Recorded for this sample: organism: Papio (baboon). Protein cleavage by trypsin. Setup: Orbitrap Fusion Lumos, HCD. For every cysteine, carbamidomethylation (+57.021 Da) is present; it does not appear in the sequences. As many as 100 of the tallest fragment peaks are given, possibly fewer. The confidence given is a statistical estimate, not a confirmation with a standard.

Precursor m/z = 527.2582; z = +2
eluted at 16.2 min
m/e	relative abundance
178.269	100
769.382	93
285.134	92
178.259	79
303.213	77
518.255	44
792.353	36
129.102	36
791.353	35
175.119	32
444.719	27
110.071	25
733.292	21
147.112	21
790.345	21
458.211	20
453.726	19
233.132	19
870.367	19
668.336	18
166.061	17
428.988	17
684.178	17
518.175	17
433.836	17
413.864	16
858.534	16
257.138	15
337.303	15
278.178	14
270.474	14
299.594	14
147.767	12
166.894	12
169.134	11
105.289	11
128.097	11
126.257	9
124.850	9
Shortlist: {"FHTSYDKR": "almost certain, 99%"}
Modifications: none
Molecular formula: C47H68N14O14
Error: -2.0 ppm
Backbone bonds with an ion: 5 of 7
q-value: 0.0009
Protein: Phosphatidylinositol 5-phosphate 4-kinase type-2 alpha (PIP4K2A, A0A8I5N9R2)
Location: 134-141
Measured neutral mass: 1052.502 Da
Residues whose order the peaks leave open: S4-D6
Ion assignments:
175.119 → y1
303.213 → y2
668.336 → y5
769.382 → y6
453.726 → y7^2+
285.134 → b2
444.719 → y7-H2O^2+
733.292 → b6-H2O
257.138 → a2
518.255 → precursor-H2O^2+
110.071 → H immonium